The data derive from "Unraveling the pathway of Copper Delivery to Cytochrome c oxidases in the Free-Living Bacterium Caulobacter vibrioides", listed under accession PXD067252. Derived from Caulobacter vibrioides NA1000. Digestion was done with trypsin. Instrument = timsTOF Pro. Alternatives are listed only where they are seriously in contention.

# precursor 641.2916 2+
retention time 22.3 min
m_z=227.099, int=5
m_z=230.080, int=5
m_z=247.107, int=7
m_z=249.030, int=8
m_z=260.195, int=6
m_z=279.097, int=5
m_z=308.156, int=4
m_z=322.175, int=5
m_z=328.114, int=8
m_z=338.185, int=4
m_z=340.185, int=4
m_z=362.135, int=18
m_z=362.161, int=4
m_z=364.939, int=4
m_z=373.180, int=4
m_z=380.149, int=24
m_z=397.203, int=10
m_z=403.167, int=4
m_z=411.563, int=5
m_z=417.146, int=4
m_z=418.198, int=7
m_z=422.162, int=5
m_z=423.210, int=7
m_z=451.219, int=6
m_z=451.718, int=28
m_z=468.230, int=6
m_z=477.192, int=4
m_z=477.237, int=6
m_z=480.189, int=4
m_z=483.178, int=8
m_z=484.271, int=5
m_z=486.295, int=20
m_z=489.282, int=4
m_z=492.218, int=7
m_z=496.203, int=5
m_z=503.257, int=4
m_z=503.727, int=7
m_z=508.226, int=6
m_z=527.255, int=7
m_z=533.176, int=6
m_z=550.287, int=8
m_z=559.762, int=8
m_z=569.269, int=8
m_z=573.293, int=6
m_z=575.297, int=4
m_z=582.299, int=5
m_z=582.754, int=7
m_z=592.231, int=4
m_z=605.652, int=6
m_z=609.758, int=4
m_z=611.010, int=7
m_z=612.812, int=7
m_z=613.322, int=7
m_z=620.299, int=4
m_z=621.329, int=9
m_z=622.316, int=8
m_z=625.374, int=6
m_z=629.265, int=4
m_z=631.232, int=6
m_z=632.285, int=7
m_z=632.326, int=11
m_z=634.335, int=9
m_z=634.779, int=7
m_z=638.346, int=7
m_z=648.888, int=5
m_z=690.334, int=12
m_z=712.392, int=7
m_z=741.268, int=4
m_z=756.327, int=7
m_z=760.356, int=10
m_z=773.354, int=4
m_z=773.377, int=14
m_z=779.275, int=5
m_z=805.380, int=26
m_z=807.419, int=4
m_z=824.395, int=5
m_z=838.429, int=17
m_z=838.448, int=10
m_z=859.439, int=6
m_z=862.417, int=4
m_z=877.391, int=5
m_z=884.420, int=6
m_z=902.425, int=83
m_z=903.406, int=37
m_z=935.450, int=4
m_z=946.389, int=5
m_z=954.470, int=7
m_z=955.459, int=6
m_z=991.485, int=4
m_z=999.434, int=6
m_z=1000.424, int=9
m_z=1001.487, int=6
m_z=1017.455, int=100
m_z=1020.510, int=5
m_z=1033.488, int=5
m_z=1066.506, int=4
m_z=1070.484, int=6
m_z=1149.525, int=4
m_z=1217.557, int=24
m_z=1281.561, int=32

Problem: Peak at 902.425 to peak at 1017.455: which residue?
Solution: They sit 115.030 apart, and that matches aspartate (D) (residue mass 115.027).

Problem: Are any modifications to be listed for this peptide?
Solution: Yes. What should be reported: oxidation on M7.

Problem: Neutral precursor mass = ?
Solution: 1280.569 Da, found by subtracting 1.00728 from the m/z and multiplying the difference by 2.

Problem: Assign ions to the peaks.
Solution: 260.195 y2 | 486.295 y4 | 805.380 y7 | 902.425 y8 | 451.718 y8²⁺ | 1017.455 y9 | 559.762 y10²⁺ | 380.149 b3 | 477.192 b4 | 592.231 b5 | 308.156 y5-H2O²⁺ | 838.429 y8-CH4SO | 884.420 y8-H2O | 999.434 y9-H2O | 1000.424 y9-NH3 | 247.107 b2-H2O | 362.135 b3-H2O | 631.232 b6-H2O | 632.285 parent-H2O²⁺ | 322.175 int(PEL-H2O) | 328.114 int(DPD) | 340.185 int(PEL) | 417.146 int(PDGM[+15.9949])

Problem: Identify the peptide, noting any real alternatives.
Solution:
  YTDPDGM[+15.9949]PELK (almost certain, 99%)

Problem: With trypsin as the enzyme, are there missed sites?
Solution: No missed sites.

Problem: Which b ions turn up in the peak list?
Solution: b3, b4 and b5.